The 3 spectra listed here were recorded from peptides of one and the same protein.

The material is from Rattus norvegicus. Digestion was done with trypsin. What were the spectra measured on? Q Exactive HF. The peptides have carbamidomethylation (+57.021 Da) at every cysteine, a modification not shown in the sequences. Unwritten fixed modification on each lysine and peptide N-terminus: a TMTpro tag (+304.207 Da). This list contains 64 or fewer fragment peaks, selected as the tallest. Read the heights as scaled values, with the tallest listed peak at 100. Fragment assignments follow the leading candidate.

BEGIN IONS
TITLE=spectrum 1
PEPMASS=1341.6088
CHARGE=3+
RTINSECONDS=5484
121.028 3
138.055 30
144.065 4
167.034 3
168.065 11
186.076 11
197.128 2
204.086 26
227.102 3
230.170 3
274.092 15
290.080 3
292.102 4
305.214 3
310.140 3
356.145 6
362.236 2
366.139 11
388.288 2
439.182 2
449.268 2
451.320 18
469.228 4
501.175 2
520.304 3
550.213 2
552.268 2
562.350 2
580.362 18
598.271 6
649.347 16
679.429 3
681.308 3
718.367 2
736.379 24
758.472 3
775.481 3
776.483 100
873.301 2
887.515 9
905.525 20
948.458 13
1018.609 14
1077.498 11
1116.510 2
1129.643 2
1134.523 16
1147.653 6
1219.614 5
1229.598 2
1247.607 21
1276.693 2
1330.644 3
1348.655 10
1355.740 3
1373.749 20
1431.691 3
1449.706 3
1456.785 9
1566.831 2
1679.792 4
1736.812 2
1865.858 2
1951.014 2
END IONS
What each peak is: y1+ +K = 451.320; y2+ +E = 580.362; y3+ +V = 679.429; y4+ +P = 776.483; y5+ +E = 905.525; y6+ +L = 1018.609; y7+ +E = 1147.653; y8+ +E = 1276.693; y9+ +P = 1373.749; b1+ +G = 362.236; b2+ +S = 449.268; b3+ +A = 520.304; b4+ +E = 649.347; b5+ +S = 736.379; b7+ +PD = 948.458; b8+ +E = 1077.498; b9+ +G = 1134.523; b10+ +I = 1247.607; b11+ +T = 1348.655; b12+ +T = 1449.706; b14+ +TE = 1679.792; b15+ +G = 1736.812; b16+ +E = 1865.858; y2-H2O+ = 562.350; y4-H2O+ = 758.472; y5-H2O+ = 887.515; y7-H2O+ = 1129.643; y9-H2O+ = 1355.740; y10-H3PO4+ = 1456.785; b5-H2O+ = 718.367; b9-H2O+ = 1116.510; b10-H2O+ = 1229.598; b11-H2O+ = 1330.644; b12-H2O+ = 1431.691; a10+ = 1219.614; internal PV = 197.128; internal PE = 227.102; internal EC = 290.080; internal PEE = 356.145; internal PEEL = 469.228; internal PEELE = 598.271; tag ion = 305.214
Best match: GSAESPDEGITTTEGEGECEQT(ph)PEELEPVEK (99%)

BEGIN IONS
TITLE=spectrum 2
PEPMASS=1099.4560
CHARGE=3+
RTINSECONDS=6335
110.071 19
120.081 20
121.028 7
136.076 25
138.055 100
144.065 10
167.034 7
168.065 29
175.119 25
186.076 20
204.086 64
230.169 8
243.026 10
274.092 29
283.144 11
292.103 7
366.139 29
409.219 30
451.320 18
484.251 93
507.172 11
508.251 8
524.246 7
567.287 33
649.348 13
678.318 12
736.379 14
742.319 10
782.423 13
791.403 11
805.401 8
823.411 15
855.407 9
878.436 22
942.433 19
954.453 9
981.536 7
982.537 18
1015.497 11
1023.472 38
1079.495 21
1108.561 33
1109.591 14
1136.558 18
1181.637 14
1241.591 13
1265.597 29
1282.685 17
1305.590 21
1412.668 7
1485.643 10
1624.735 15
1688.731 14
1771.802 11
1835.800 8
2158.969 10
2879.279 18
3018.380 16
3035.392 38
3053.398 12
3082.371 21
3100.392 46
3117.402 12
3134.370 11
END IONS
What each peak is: y1+ +R = 175.119; y3+ +FS = 409.219; y4+ +D = 524.246; y6+ +AM(ox) = 742.319; y7+ +L = 855.407; y8+ +S = 942.433; y9+ +H = 1079.495; y11+ +PE = 1305.590; b3+ +SEQ = 649.348; b4+ +S = 736.379; b5+ +S = 823.411; b6+ +M = 954.453; y6-CH4SO+ = 678.318; y7-CH4SO+ = 791.403; y8-CH4SO+ = 878.436; y9-CH4SO+ = 1015.497; y11-CH4SO+ = 1241.591; y15-H3PO4+ = 1688.731; y16-H3PO4+ = 1835.800; b5-H2O+ = 805.401; b7-H3PO4+ = 1023.472; b8-H3PO4+ = 1136.558; b9-H3PO4+ = 1265.597; b10-H3PO4+ = 1412.668; immonium H = 110.071; immonium F = 120.081
Best match: SEQSSMS(ph)IEFGQES(ph)PEHSLAM(ox)DFSR (99%)

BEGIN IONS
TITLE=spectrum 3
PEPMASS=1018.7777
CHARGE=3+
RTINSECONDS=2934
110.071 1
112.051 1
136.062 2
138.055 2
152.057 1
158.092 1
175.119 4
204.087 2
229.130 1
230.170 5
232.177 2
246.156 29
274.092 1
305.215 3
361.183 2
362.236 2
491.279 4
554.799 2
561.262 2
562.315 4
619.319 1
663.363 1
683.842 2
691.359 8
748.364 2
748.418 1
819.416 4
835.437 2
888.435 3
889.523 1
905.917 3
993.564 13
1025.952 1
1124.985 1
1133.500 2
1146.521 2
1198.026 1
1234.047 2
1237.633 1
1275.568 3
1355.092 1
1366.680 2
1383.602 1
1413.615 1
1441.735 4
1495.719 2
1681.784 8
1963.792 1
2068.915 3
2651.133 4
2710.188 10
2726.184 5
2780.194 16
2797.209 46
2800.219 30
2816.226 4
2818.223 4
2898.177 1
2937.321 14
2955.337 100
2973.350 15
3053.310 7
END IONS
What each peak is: y1+ +R = 175.119; y2+ +A = 246.156; y3+ +D = 361.183; y5+ +AE = 561.262; y6+ +K = 993.564; y7++ +D = 554.799; y8+ +E = 1237.633; y8++ = 619.319; y9+ +E = 1366.680; y9++ = 683.842; y10+ +E = 1495.719; y10++ = 748.364; y12+ +GE = 1681.784; y13++ +E = 905.917; y15+ +EE = 2068.915; b1+ +G = 362.236; b2+ +E = 491.279; b3+ +A = 562.315; b4+ +E = 691.359; b5+ +Q = 819.416; y1-NH3+ = 158.092; y2-NH3+ = 229.130; y15-H2O++ = 1025.952; y17-H3PO4++ = 1133.500; y18-H3PO4++ = 1198.026; b6-H3PO4+ = 888.435; b8-H3PO4+ = 1146.521; b9-H3PO4+ = 1275.568; b15-H3PO4+ = 1963.792; a4+ = 663.363; internal EDKA = 748.418; tag ion = 305.215
Best match: GEAEQS(ph)EEEGEEEEDKAEDAR (99%)

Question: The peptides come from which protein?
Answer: Microtubule-associated protein 1B (Map1b, P15205).